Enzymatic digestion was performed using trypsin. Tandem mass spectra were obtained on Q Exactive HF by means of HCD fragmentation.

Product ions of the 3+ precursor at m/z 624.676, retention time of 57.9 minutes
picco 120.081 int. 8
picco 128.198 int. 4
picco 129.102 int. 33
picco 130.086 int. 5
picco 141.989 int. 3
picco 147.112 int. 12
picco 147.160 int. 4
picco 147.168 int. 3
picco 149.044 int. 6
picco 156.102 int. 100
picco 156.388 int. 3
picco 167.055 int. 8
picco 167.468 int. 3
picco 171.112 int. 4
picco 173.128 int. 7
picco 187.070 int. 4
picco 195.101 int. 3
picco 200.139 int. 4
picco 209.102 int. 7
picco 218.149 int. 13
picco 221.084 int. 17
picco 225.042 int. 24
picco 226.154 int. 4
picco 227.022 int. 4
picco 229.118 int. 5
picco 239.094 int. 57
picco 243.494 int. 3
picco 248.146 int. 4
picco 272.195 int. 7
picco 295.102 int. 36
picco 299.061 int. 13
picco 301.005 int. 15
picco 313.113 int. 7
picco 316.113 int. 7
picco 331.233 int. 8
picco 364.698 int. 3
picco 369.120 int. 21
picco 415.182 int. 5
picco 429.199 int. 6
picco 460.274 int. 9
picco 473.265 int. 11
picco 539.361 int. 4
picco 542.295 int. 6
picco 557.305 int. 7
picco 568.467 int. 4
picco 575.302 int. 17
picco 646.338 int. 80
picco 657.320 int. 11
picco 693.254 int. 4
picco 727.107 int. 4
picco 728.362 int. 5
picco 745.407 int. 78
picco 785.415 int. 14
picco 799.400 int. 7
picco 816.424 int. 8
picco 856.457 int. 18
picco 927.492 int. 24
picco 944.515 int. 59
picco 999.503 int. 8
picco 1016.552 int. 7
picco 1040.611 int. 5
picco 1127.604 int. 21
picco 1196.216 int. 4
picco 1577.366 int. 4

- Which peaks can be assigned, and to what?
  y1 = 147.112, y2 = 218.149, y3 = 331.233, y4 = 460.274, y5 = 575.302, y6 = 646.338, y7 = 745.407, y8^2 = 473.265, y9 = 1016.552, b2 = 226.154, b5 = 557.305, b7 = 785.415, b8 = 856.457, b9 = 927.492, b10 = 1127.604, y1-H2O = 129.102, y1-NH3 = 130.086, y2-H2O = 200.139, int. ADE = 316.113, int. VADE = 415.182, int. ADEI = 429.199, int. PPSFL = 542.295, int. PPSFLD = 657.320, imm. F = 120.081

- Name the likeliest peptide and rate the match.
  1) KPPSFLDAAK[+72.0211]VADEIAK (very likely, 90%)

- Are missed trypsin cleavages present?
  No.

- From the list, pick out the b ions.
  b2, b5, b7, b8, b9 and b10.

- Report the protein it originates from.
  ATP synthase subunit gamma (LOC113202851, A0A6J1RXL7, Frankliniella occidentalis), residues 155 to 171.